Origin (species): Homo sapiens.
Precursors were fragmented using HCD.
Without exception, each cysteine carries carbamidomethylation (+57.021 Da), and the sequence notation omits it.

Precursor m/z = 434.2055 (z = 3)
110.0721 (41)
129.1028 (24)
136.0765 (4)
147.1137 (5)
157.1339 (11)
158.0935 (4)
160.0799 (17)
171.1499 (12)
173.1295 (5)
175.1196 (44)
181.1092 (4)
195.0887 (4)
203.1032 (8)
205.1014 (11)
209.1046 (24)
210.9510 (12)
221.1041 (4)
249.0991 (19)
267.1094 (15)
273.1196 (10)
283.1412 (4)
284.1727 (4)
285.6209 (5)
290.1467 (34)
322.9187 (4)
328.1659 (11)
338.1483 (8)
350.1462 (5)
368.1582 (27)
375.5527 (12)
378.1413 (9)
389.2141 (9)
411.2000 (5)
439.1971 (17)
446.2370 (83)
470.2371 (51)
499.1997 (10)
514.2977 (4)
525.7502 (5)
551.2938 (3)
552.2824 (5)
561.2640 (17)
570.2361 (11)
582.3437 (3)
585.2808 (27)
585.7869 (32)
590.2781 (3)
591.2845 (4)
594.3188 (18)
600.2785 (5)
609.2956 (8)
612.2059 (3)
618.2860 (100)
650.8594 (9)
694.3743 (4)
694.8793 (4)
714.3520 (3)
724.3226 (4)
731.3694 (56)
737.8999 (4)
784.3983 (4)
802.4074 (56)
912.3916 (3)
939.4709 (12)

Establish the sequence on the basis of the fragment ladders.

The precursor has m/z 434.2055 and charge 3+, which gives a neutral mass of 1299.595 Da.

y-ion ladder, read starting at the C-terminus, from H2O plus a proton (19.018):
y1 175.1196: +156.1018 = R
y2 290.1467: +115.0271 = D
y3 389.2141: +99.0674 = V
y4 446.2370: +57.0229 = G
y5 561.2640: +115.0270 = D
y6 618.2860: +57.0220 = G
y7 731.3694: +113.0834 = L/I
y8 802.4074: +71.0380 = A
y9 939.4709: +137.0635 = H
Beyond the last y ion, up to the whole peptide (MH+): 361.13 = a gap, not read here

The b series goes from the N-terminus, and its starting value is a proton (1.007):
b? 499.1997: +498.1924 = a gap, not read here
b? 570.2361: +71.0364 = A
b? 912.3916: +342.1555 = a gap, not read here
From: last b ion; to: whole peptide (MH+ - H2O); difference: 370.20 = a gap, not read here

So far the sequence reads <gap 361.13>HALGDGVDR, with masses in place of the unread parts. L stands for leucine or isoleucine, which have the same mass.

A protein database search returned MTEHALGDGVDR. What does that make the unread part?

Gap 361.13 -> MTE (361.131)
The peptide's calculated mass is 1299.588 Da.

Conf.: 0.99
Fragment assignments: Imm-H 110.0721, y1-NH3 158.0935, y1 175.1196, internal HA-CO 181.1092, a2 205.1014, internal HA 209.1046, internal EH-H2O 249.0991, internal EH 267.1094, y2-NH3 273.1196, b5++ 285.6209, y2 290.1467, internal EHA 338.1483, internal TEH-H2O 350.1462, internal TEH 368.1582, y3 389.2141, internal TEHA 439.1971, y4 446.2370, y9++ 470.2371, b4 499.1997, y10-H2O++ 525.7502, y5 561.2640, b5 570.2361, y11++ 585.2808, y11++ isotope 585.7869, y6-H2O 600.2785, y6 618.2860, y7 731.3694, y8-H2O 784.3983, y8 802.4074, b9 912.3916, y9 939.4709